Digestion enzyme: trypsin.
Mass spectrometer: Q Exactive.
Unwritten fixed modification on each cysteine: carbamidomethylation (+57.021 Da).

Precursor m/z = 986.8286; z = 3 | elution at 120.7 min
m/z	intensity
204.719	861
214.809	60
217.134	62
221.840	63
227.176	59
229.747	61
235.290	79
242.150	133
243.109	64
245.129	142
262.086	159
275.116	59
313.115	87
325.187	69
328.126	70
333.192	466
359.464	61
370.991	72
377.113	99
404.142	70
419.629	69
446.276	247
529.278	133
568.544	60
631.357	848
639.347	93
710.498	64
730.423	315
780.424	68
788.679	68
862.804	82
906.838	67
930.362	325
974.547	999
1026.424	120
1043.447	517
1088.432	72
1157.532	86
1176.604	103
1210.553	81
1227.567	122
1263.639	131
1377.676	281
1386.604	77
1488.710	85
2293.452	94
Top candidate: NM[Oxidation]DPLNDNIIALLQNSSDPFVGQLWK (99%)
Chemical formula: C131H204N34O42S; Error: +1.6 ppm; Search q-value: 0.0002; Precursor neutral mass: 2957.464 Da; Residues whose order the peaks leave open: N1-M2, P4-N8, I10-A11, L12-Q14, S17-D18, P19-F20, G22-Q23, W25-K26
Peak assignments:
- 217.134: internal PF-CO
- 227.176: internal II
- 242.150: internal LQ
- 243.109: internal QN
- 245.129: internal PF
- 262.086: b2+
- 313.115: b3-CH4SO+
- 325.187: internal PLN
- 333.192: y2+
- 377.113: b3+
- 404.142: internal NSSD
- 446.276: y3+
- 529.278: internal PFVGQ
- 631.357: y5+
- 730.423: y6+
- 930.362: b8+
- 974.547: y8+
- 1026.424: b9-NH3+
- 1043.447: b9+
- 1176.604: y10+
- 1227.567: b11+
- 1263.639: y11+
- 1377.676: y12+
- 1488.710: y13-NH3+